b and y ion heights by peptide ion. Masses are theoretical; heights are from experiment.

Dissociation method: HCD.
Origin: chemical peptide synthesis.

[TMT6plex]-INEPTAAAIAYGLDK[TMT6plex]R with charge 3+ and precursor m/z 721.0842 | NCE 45
175.119|36 y1
266.692|67 y2(2+)
343.254|49 b1
457.297|59 b2
490.790|5 y6(2+)
526.309|7 y7(2+)
532.377|95 y2
582.851|4 y8(2+)
586.340|100 b3
647.404|3 y3
683.393|5 b4
784.440|21 b5
817.509|13 y5
855.477|34 b6
926.514|28 b7
980.573|12 y6
997.552|21 b8
1051.610|17 y7
1164.694|9 y8
1235.731|6 y9
1306.768|6 y10
1575.906|4 y13

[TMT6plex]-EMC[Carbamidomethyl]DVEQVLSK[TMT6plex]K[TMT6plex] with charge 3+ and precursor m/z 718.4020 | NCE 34
359.213|51 b1
376.276|80 y1
410.786|31 y3(2+)
467.328|61 y4(2+)
490.253|27 b2
516.863|13 y5(2+)
580.892|45 y6(2+)
645.413|59 y7(2+)
650.284|18 b3
694.948|96 y8(2+)
733.534|17 y2
752.461|13 y9(2+)
765.311|100 b4
820.566|51 y3
832.476|20 y10(2+)
864.379|29 b5
889.465|27 b11(2+)
897.997|27 y11(2+)
933.650|56 y4
993.422|35 b6
1121.480|24 b7
1220.549|12 b8

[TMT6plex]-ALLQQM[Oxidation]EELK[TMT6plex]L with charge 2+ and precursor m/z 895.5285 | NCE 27
301.207|27 b1
414.291|38 b2
489.360|23 y2
527.375|44 b3
602.444|18 y3
632.344|2 y8(2+)
655.434|25 b4
731.486|13 y4
745.429|5 y10(2+)
783.493|14 b5
829.981|100 b10(2+)
860.529|10 y5
930.528|4 b6
1007.564|8 y6
1059.571|6 b7
1135.623|9 y7
1188.613|6 b8
1263.682|11 y8
1301.697|5 b9
1376.766|8 y9
1489.850|3 y10

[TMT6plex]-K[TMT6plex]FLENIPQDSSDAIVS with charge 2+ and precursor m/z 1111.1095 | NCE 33
205.118|4 y2
587.428|13 b1
714.934|12 b8(2+)
734.497|6 b2
772.448|46 b9(2+)
815.964|13 b10(2+)
847.581|8 b3
859.480|7 b11(2+)
916.993|100 b12(2+)
952.512|79 b13(2+)
976.623|12 b4
1009.054|19 b14(2+)
1018.469|6 y10
1058.588|6 b15(2+)
1090.666|48 b5
1203.750|67 b6
1428.861|2 b8
1543.888|2 b9

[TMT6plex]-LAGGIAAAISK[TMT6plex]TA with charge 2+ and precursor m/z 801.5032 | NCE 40
343.254|100 b1
414.291|52 b2
471.313|26 b3
528.334|68 b4
548.361|26 y3
635.393|57 y4
641.418|51 b5
706.456|12 b11(2+)
712.456|50 b6
748.477|26 y5
756.979|5 b12(2+)
783.493|53 b7
819.514|23 y6
854.530|52 b8
890.551|20 y7
961.588|21 y8
967.614|18 b9
1054.646|8 b10
1074.672|3 y9
1131.693|4 y10
1188.715|13 y11
1259.752|15 y12

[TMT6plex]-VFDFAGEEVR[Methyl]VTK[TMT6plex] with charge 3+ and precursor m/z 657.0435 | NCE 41
329.239|72 b1
373.758|4 y4(2+)
376.276|43 y1
423.292|76 y5(2+)
476.307|19 b2
477.323|80 y2
487.813|18 y6(2+)
552.335|3 y7(2+)
576.392|69 y3
580.845|7 y8(2+)
591.334|100 b3
616.364|8 y9(2+)
689.898|48 y10(2+)
697.369|4 b10(2+)
738.402|34 b4
747.412|11 y11(2+)
809.440|21 b5
820.946|28 y12(2+)
845.577|3 y5
866.461|26 b6
995.504|25 b7
1124.546|21 b8
1160.684|7 y8
1231.721|5 y9
1378.789|3 y10
1493.816|2 y11
1640.885|5 y12

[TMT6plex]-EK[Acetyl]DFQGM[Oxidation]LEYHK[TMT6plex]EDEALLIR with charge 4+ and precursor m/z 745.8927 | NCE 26
175.119|29 y1
288.203|8 y2
322.676|18 b3(2+)
396.210|21 b4(2+)
401.287|7 y3
460.240|31 b5(2+)
484.951|23 y10(3+)
488.750|100 b6(2+)
529.318|8 b2
539.305|23 y11(3+)
562.268|47 b7(2+)
582.319|9 y12(3+)
585.408|11 y5
620.014|12 y13(3+)
644.345|98 b3
658.393|43 y9(2+)
669.026|15 y14(3+)
675.017|14 b12(3+)
688.033|25 y15(3+)
714.451|33 y6
718.031|8 b13(3+)
726.922|70 y10(2+)
756.373|20 b14(3+)
779.742|10 y17(3+)
791.414|48 b4
808.454|98 y11(2+)
829.478|12 y7
833.393|10 b11(2+)
872.975|71 y12(2+)
919.472|33 b5
929.517|37 y13(2+)
958.520|17 y8
976.494|26 b6
1031.546|34 y15(2+)
1123.529|14 b7

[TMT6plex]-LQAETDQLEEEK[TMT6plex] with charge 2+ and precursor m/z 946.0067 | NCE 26
343.254|59 b1
376.276|52 y1
471.313|46 b2
505.318|38 y2
542.350|25 b3
634.361|37 y3
671.393|41 b4
763.404|26 y4
772.440|17 b5
774.883|5 y11(2+)
876.488|19 y5
887.467|100 b6
1004.546|75 y6
1015.526|20 b7
1119.573|17 y7
1128.610|17 b8
1220.621|33 y8
1257.652|25 b9
1349.663|21 y9
1386.695|21 b10
1420.700|29 y10
1515.738|24 b11
1548.759|24 y11

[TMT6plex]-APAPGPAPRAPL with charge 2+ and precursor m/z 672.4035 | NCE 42
229.155|29 y2
300.192|7 y3
301.207|100 b1
361.221|6 y7(2+)
389.732|1 y8(2+)
398.260|16 b2
438.259|9 y9(2+)
456.293|2 y4
469.297|40 b3
473.777|2 y10(2+)
522.303|3 y11(2+)
522.811|23 b9(2+)
553.346|22 y5
623.371|29 b5
624.383|9 y6
721.436|12 y7
778.457|15 y8
791.461|18 b7
875.510|36 y9
946.547|8 y10
1043.600|71 y11
1044.615|32 b9
1115.652|8 b10

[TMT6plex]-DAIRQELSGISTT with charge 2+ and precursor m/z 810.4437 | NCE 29
120.066|7 y1
221.113|21 y2
308.145|9 y3
345.197|42 b1
416.234|13 b2
471.764|36 b6(2+)
478.251|1 y5
528.306|17 b7(2+)
529.318|12 b3
565.283|3 y6
571.822|19 b8(2+)
600.333|79 b9(2+)
656.875|100 b10(2+)
685.419|11 b4
700.391|96 b11(2+)
750.915|59 b12(2+)
813.478|2 b5
942.521|6 b6
1055.605|5 b7
1091.569|2 y10
1142.637|3 b8
1199.658|9 b9
1204.653|3 y11
1275.690|11 y12
1312.742|9 b10
1399.774|3 b11